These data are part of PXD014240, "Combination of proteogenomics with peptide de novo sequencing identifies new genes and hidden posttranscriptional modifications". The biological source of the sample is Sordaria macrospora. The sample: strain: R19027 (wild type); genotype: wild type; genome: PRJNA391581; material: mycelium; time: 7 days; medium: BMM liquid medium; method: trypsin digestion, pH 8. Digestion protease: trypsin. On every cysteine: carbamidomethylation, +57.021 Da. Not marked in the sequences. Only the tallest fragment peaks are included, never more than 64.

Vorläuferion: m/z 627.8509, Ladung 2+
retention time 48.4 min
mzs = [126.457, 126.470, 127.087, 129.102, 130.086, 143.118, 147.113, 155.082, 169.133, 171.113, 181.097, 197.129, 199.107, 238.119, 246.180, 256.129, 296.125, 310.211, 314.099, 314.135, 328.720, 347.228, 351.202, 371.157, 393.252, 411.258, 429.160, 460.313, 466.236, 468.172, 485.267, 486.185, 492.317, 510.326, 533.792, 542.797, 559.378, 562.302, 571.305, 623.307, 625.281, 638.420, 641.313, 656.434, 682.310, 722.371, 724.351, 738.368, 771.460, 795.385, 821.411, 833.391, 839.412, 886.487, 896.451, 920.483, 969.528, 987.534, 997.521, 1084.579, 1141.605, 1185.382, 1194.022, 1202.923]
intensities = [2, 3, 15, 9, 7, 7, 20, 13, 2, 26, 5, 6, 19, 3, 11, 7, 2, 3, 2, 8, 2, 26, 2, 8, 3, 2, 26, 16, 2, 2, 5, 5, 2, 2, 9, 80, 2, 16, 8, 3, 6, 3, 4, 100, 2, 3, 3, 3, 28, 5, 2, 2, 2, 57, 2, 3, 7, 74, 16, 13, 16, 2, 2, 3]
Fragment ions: 656.434: y6 | 542.797: y10 2+ | 987.534: y9 | 886.487: y8 | 771.460: y7 | 347.228: y3 | 429.160: internal-PTDD | 171.113: b2 | 147.113: y1 | 199.107: internal-PT | 460.313: y4 | 562.302: y11-H2O 2+ | 1141.605: y11 | 127.087: internal-GP-CO | 155.082: internal-GP | 1084.579: y10 | 246.180: y2 | 533.792: y10-H2O 2+ | 129.102: y1-H2O | 314.135: internal-PTD | 571.305: y11 2+ | 371.157: internal-GPTD | 130.086: y1-NH3 | 969.528: y9-H2O | 256.129: internal-GPT | 143.118: a2 | 197.129: internal-PV | 625.281: internal-PTDDPV | 485.267: y9-H2O 2+ | 181.097: internal-PT-H2O | 795.385: b8 | 238.119: internal-GPT-H2O | 638.420: y6-H2O | 310.211: internal-PVL | 328.720: y6 2+ | 411.258: internal-PVLT | 296.125: internal-PTD-H2O | 169.133: internal-PV-CO | 351.202: b4-H2O | 510.326: internal-PVLTV | 559.378: y5
Assignment: LGPTDDPVLTVK (99%)
Chemical formula: C56H95N13O19
Precursor error: +0.4 ppm
Share of listed intensity explained: 90%
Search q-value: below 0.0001
Neutral mass: 1253.687 Da
Stretches of unproven order: none